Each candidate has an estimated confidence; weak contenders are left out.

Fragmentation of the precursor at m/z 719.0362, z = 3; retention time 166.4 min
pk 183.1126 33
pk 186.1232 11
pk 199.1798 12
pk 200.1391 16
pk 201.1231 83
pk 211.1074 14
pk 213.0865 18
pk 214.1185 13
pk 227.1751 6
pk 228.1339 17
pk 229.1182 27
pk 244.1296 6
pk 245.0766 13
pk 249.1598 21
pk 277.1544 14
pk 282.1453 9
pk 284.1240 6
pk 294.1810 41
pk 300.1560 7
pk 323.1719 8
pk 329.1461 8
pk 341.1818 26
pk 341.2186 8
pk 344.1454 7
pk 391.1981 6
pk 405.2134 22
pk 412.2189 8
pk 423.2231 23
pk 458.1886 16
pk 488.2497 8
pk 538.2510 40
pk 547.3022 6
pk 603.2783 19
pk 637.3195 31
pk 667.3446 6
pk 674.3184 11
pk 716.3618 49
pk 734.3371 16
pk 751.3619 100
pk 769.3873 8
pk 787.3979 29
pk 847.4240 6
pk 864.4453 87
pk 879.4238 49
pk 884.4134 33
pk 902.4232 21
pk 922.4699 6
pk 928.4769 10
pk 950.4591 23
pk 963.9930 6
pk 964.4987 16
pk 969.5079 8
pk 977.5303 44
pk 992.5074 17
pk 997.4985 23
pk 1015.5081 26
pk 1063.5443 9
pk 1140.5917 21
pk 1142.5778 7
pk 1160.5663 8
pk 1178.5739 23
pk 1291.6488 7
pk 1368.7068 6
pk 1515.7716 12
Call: EVAPDKFDLYLLNVDEFK, 99%
Modified residues: none
Formula: C101H151N21O31
Precursor error: -0.8 ppm
Explained intensity: 83%
From protein: Uncharacterized protein (CT0291, Q8KFN1)
Position in protein: 19-36
Precursor neutral mass: 2154.087 Da
Explained peaks:
- NV-CO internal, 186.12
- LL-CO internal, 199.18
- LN-CO internal, 200.14
- a2, 201.12
- b2-H2O, 211.11
- PD internal, 213.09
- NV internal, 214.12
- LL internal, 227.18
- LN internal, 228.13
- b2, 229.12
- DK internal, 244.13
- DE internal, 245.08
- y2-NH3, 277.15
- b3-H2O, 282.15
- APD internal, 284.12
- y2, 294.18
- b3, 300.16
- NVD internal, 329.15
- PDK internal, 341.18
- LLN internal, 341.22
- VDE internal, 344.15
- DKF internal, 391.20
- y3-H2O, 405.21
- APDK internal, 412.22
- y3, 423.22
- NVDE internal, 458.19
- PDKF internal, 488.25
- y4, 538.25
- PDKFD internal, 603.28
- y5, 637.32
- PDKFDL internal, 716.36
- y6-NH3, 734.34
- y6, 751.36
- b7-H2O, 769.39
- b7, 787.40
- y7-NH3, 847.42
- y7, 864.45
- b8-H2O, 884.41
- b8, 902.42
- y15^2, 928.48
- y16^2, 963.99
- y8, 977.53
- b9-H2O, 997.50
- b9, 1015.51
- y9, 1140.59
- b10-H2O, 1160.57
- b10, 1178.57
- b11, 1291.65
- y11, 1368.71
- y12, 1515.77

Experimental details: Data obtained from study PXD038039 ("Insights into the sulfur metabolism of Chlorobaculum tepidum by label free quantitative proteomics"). Taxonomy: Chlorobaculum tepidum TLS. The sample: material: whole cell lysate; time: 40 hours post incubation. Digest: trypsin. Fragmentation used: HCD.